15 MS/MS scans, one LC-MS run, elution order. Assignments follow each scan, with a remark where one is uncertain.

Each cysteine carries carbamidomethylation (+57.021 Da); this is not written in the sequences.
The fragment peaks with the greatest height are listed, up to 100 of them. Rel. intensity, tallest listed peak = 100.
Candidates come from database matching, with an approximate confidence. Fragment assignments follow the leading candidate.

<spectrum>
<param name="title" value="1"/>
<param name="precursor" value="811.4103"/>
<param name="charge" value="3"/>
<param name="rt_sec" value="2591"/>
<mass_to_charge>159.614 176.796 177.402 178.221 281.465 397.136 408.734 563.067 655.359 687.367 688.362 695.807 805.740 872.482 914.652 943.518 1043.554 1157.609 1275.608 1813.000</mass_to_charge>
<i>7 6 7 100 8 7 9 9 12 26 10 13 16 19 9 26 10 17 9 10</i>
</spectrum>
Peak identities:
687.367 → y6
872.482 → y8 +GK
943.518 → y9 +A
1157.609 → y11 +DV
1275.608 → b10
695.807 → b11++ +D
805.740 → precursor-NH3+++
What it could be:
  KESK(gg)EEETSIDVAGKPNEVTK 55%
  K(gg)ESKEEETSIDVAGKPNEVTK 30%
Too few site-determining ions to place the modification firmly.
Protein: Monocarboxylate transporter 1 (SLC16A1, P53985)
Residues: 459-479
Species: Homo sapiens
Measured neutral mass: 2431.209 Da

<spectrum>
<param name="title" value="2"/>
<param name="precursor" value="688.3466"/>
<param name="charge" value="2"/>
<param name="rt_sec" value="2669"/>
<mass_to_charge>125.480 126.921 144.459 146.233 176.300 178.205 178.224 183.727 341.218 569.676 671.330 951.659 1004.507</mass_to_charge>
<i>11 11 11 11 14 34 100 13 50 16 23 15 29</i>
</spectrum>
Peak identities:
341.218 → y3 +PPK
671.330 → y6 +NTD
1004.507 → y9 +YGI
What it could be:
  EK(gg)YGINTDPPK 90%
Protein: Splicing factor 3B subunit 6 (SF3B6, Q9Y3B4)
Residues: 115-125
Species: Homo sapiens
Measured neutral mass: 1374.679 Da
Stretches of unproven order: E1-K2, Y3-I5, N6-D8, P9-K11

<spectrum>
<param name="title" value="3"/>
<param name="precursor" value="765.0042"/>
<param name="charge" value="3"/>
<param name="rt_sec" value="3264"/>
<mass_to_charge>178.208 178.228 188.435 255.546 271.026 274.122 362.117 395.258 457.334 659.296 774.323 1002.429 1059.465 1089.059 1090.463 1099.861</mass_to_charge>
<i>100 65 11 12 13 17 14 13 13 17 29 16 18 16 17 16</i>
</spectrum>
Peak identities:
659.296 → y5
774.323 → y6 +D
1002.429 → y8 +EV
1059.465 → y9 +G
1090.463 → y17++
274.122 → b2 +LC
What it could be:
  LCFK(gg)ENAEQGEVDMESHR 90%
Protein: CD99 antigen (CD99, P14209)
Residues: 153-170
Species: Homo sapiens
Measured neutral mass: 2291.991 Da
Stretches of unproven order: F3-Q9, E11-V12, M14-R18

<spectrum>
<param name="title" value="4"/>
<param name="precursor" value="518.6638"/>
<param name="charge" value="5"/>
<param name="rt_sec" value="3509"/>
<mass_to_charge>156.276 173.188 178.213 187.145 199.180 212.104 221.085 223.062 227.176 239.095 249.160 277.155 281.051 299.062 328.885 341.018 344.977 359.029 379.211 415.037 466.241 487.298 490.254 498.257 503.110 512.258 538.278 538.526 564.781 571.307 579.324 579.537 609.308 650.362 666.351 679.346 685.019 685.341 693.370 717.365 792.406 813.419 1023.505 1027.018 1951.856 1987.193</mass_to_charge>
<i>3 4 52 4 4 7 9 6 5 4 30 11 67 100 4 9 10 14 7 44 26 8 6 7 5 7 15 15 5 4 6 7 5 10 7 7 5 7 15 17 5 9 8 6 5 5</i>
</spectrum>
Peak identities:
487.298 → y4
650.362 → y5 +Y
813.419 → y6 +Y
490.254 → y12+++
609.308 → y14+++ +DK(gg)
1027.018 → y16++ +NI
685.019 → y16+++
717.365 → y17+++ +P
277.155 → b2 +YL
249.160 → a2
What it could be:
  YLYPNIDK(gg)DHAFGKYYSRPK 65%
  YLYPNIDKDHAFGK(gg)YYSRPK 25%
Too few site-determining ions to place the modification firmly.
Protein: Signal transducer and activator of transcription 1-alpha/beta (STAT1, P42224)
Residues: 666-685
Species: Homo sapiens
Measured neutral mass: 2588.283 Da

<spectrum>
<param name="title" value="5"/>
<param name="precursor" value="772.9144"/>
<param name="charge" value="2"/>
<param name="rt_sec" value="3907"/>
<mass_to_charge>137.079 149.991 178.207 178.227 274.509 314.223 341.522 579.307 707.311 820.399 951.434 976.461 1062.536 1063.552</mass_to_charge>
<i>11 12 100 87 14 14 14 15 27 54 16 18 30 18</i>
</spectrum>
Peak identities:
707.311 → y6
820.399 → y7 +L
1062.536 → y8 +K(gg)
What it could be:
  LGLAQK(gg)LMDQASR 90%
Measured neutral mass: 1543.814 Da
Stretches of unproven order: L1-Q5, M8-R13

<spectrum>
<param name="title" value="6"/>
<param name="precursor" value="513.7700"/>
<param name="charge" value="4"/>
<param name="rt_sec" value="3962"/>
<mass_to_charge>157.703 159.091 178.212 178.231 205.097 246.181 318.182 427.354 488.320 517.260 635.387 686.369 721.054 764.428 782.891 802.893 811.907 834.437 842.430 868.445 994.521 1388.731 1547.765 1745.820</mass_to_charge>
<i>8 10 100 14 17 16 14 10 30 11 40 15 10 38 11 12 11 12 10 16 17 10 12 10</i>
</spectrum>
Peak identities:
246.181 → y2 +VK
488.320 → y3 +K(gg)
635.387 → y4 +F
764.428 → y5 +E
994.521 → y7 +TE
205.097 → b2 +FG
318.182 → b3 +I
802.893 → y12-NH3++
What it could be:
  FGIIMRDPQTEEFK(gg)VK 90%
Protein: 17S U2 SnRNP complex component HTATSF1 (HTATSF1, O43719)
Residues: 156-171
Species: Homo sapiens
Measured neutral mass: 2051.051 Da
Stretches of unproven order: F1-G2, I4-Q9, T10-E11, V15-K16

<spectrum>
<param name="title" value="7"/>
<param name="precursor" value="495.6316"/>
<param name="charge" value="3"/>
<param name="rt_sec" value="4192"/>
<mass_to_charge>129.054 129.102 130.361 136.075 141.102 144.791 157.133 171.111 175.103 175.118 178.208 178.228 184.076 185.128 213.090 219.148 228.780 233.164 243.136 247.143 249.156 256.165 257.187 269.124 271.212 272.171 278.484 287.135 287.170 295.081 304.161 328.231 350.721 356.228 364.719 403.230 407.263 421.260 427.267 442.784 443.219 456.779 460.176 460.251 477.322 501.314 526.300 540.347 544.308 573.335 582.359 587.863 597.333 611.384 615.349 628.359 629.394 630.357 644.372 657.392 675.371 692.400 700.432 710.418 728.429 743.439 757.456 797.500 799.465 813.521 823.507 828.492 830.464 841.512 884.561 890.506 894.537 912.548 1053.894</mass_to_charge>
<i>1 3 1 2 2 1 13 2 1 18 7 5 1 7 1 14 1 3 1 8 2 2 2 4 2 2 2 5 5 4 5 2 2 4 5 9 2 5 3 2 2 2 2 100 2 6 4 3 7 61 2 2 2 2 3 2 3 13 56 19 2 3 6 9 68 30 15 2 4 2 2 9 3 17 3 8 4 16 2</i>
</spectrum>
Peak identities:
175.118 → y1 +R
304.161 → y2 +E
403.230 → y3 +V
460.251 → y4 +G
573.335 → y5 +L
287.170 → y5++
644.372 → y6 +A
757.456 → y7 +L
828.492 → y8 +A
356.228 → b2 +K(gg)L
544.308 → b4 +ST
657.392 → b5 +I
728.429 → b6 +A
364.719 → b6++
841.512 → b7 +L
421.260 → b7++
912.548 → b8 +A
456.779 → b8++
287.135 → y2-NH3
443.219 → y4-NH3
526.300 → b4-H2O
710.418 → b6-H2O
823.507 → b7-H2O
894.537 → b8-H2O
582.359 → b11-H2O++
328.231 → a2
629.394 → a5
700.432 → a6
813.521 → a7
157.133 → internal IA-CO
171.111 → internal LG
185.128 → internal IA
256.165 → internal ALA
What it could be:
  K(gg)LSTIALALGVER 99%
Measured neutral mass: 1483.873 Da
Stretches of unproven order: K1-L2, S3-T4
Apparently also in the isolation window: VFLENVIR, charge 2, m/z 495.29; its peaks: b2 247.143, y4 501.314, y5 630.357, y6 743.439, y7 890.506

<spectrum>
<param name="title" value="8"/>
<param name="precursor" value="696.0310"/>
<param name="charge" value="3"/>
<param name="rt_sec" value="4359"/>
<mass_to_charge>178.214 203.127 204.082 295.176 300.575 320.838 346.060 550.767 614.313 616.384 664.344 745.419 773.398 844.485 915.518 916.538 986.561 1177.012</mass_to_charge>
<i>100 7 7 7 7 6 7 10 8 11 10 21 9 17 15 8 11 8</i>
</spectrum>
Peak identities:
616.384 → y5
745.419 → y6 +E
844.485 → y7 +V
915.518 → y8 +A
986.561 → y9 +A
550.767 → b8++
614.313 → internal K(gg)EIE
What it could be:
  TQK(gg)EIEQEAAVELSQLR 90%
Protein: Cytochrome b-c1 complex subunit Rieske, mitochondrial (UQCRFS1, P47985)
Residues: 180-196
Species: Homo sapiens
Measured neutral mass: 2085.071 Da
Stretches of unproven order: T1-E8, L13-R17

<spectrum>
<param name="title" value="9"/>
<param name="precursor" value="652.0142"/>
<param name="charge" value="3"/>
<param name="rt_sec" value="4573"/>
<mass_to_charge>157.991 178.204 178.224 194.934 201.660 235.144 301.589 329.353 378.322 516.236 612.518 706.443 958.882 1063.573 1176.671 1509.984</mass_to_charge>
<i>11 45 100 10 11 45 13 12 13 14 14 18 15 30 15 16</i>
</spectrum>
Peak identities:
706.443 → y6
1063.573 → y10
1176.671 → y11 +L
235.144 → a2
What it could be:
  VYGESK(gg)LGGNEIVSFLK 60%
Measured neutral mass: 1953.021 Da

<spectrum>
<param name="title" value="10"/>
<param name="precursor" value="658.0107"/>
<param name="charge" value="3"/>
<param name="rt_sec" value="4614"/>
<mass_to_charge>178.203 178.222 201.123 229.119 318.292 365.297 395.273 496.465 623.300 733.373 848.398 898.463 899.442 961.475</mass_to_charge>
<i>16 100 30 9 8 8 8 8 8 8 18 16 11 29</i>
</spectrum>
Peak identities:
733.373 → y6
848.398 → y7 +D
961.475 → y8 +L
229.119 → b2 +DL
898.463 → b7
201.123 → a2
What it could be:
  DLK(gg)AENLLLDNNMNIK 90%
Protein: Serine/threonine-protein kinase SIK2 (SIK2, Q9H0K1)
Residues: 142-157
Species: Homo sapiens
Measured neutral mass: 1971.010 Da
Stretches of unproven order: D1-L2, K3-L7, N11-K16

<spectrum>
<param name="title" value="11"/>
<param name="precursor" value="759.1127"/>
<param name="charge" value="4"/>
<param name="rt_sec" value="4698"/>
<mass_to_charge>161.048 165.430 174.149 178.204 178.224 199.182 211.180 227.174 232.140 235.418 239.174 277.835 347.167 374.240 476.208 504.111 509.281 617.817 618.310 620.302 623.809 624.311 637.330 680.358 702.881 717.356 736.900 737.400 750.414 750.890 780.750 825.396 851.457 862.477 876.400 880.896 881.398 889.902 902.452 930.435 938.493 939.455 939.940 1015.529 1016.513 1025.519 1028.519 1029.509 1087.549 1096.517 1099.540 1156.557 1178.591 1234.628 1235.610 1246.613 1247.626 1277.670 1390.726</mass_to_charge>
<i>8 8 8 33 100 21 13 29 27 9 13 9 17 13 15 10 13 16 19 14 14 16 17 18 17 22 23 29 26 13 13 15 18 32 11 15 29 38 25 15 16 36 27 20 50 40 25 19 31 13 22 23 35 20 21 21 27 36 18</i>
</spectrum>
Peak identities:
509.281 → y4
637.330 → y5 +Q
750.414 → y6 +L
851.457 → y7 +T
938.493 → y8 +S
1025.519 → y9 +S
1156.557 → y10 +M
825.396 → b13++
889.902 → b14++ +E
939.455 → b15++ +V
620.302 → y5-NH3
930.435 → b6-H2O
880.896 → b14-H2O++
881.398 → b14-NH3++
What it could be:
  EYEK(gg)QRFPLGGDDEVMSSTLQQFSK 90%
Protein: DCC-interacting protein 13-alpha (APPL1, Q9UKG1)
Residues: 67-91
Species: Homo sapiens
Measured neutral mass: 3032.422 Da
Stretches of unproven order: E1-D13, Q22-K25

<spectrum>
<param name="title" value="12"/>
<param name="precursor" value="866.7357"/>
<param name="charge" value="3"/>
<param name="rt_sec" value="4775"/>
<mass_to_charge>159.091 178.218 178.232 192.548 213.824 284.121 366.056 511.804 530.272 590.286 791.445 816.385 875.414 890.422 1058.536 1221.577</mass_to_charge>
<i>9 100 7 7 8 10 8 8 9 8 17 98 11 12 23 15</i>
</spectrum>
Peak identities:
590.286 → y6
816.385 → y8 +PE
1058.536 → y9 +K(gg)
1221.577 → y10 +Y
159.091 → Imm-W
What it could be:
  TPADTGFAFPDWAYK(gg)PESSPGSR 60%
Measured neutral mass: 2597.185 Da

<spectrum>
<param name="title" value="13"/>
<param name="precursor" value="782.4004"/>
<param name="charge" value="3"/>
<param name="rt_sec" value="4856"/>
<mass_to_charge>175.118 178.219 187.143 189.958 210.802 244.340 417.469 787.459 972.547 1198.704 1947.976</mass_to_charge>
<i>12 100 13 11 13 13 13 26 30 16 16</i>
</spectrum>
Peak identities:
175.118 → y1 +R
787.459 → y5
972.547 → y7 +NA
1198.704 → y9 +LL
187.143 → a2
What it could be:
  TIQQCCENILLNAAWLK(gg)R 60%
Measured neutral mass: 2344.179 Da

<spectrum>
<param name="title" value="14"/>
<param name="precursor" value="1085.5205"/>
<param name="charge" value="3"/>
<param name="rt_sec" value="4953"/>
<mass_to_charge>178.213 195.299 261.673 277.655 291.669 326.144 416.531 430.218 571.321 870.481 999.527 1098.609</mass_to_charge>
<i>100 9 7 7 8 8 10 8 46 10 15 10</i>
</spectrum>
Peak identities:
571.321 → y5
870.481 → y7 +WI
999.527 → y8 +E
1098.609 → y9 +V
277.655 → y5-NH3++
326.144 → internal PNN
What it could be:
  EVDEQM(ox)LNVQNK(gg)NSSYFVEWIPNNVK 60%
Measured neutral mass: 3253.540 Da

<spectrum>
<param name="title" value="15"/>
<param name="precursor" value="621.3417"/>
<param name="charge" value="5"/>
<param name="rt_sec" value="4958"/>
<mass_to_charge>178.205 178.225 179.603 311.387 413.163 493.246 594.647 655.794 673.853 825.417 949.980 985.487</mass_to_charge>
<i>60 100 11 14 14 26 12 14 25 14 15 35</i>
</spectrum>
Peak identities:
985.487 → y8
493.246 → y8++
673.853 → y11++ +FTI
413.163 → internal PGEE
What it could be:
  K(gg)PFPLVKPLPGEEPLFTIPHTQEAFR 40%
  KPFPLVK(gg)PLPGEEPLFTIPHTQEAFR 20%
Too few site-determining ions to place the modification firmly.
Measured neutral mass: 3101.672 Da

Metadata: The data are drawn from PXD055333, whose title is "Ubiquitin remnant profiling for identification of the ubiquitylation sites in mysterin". Organism(s): Homo sapiens. Conditions of this sample: strain: HEK293T; material: cells; genotype: mysterin ATPase mutant (K2426A/K2775A) overexpression; extract: K-ε-GG ubiquitin remnant peptide enrichment. Proteins were subjected to digestion with trypsin. How were the spectra acquired? On Orbitrap Fusion Lumos, using HCD.